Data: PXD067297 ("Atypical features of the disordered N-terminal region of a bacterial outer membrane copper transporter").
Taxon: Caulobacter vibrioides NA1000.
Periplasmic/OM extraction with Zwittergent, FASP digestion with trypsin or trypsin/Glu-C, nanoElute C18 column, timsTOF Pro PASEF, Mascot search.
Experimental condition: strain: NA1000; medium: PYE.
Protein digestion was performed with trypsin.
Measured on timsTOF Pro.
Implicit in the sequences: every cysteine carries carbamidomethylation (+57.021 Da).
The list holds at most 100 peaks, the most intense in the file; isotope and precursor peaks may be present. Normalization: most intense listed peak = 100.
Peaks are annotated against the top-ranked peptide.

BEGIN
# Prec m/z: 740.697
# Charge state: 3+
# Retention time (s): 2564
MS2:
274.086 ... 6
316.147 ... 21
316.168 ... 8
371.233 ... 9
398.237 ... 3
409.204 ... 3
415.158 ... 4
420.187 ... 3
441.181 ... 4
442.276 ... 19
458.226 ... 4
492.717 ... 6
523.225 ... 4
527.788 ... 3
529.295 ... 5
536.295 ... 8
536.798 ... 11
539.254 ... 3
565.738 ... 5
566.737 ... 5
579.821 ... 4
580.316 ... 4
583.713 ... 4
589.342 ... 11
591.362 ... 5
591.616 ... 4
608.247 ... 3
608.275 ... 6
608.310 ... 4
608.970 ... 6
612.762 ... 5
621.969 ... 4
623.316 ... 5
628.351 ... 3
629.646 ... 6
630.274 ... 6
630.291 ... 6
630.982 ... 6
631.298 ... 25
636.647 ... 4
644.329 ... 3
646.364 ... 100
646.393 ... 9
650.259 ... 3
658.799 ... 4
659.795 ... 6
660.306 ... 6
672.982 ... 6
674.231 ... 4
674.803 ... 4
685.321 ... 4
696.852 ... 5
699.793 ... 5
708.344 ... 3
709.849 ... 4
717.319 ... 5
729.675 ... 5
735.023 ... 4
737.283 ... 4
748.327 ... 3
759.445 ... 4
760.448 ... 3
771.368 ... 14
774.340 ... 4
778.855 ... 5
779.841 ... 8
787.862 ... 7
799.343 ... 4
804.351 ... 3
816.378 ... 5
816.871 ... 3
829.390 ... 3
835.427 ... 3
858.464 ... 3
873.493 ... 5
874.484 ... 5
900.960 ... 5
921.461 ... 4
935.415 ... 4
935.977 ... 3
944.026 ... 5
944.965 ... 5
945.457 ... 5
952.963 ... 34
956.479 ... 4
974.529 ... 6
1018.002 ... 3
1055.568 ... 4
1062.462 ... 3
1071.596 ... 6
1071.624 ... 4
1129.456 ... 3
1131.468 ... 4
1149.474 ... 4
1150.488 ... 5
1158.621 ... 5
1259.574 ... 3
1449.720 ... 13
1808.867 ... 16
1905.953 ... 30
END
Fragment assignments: b3 at 316.147; y3 at 371.233; y4 at 442.276; y10-NH3²⁺ at 527.788; y10²⁺ at 536.295; y11²⁺ at 579.821; y5 at 589.342; y12-H2O²⁺ at 644.329; y6 at 646.364; PNFGSM(+15.99) internal at 650.259; y13²⁺ at 696.852; p-NH3³⁺ at 735.023; y7 at 759.445; y7+i at 760.448; b7 at 771.368; y8 at 873.493; y18²⁺ at 952.963; y9 at 974.529; b10 at 1062.462; y10 at 1071.596; b11-H2O at 1131.468; b11 at 1149.474; y11 at 1158.621; y14 at 1449.720
Candidate: SVEPPNFGSM(+15.99)SPTNIGFAPVR (confidence 99%)
PTMs: oxidation on M10; Calculated mass: 2219.0681 Da; Share of listed intensity explained: 41%; Backbone bonds with an ion: 12 of 20; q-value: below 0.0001; Taxon: Caulobacter vibrioides; Observed mass: 2219.069 Da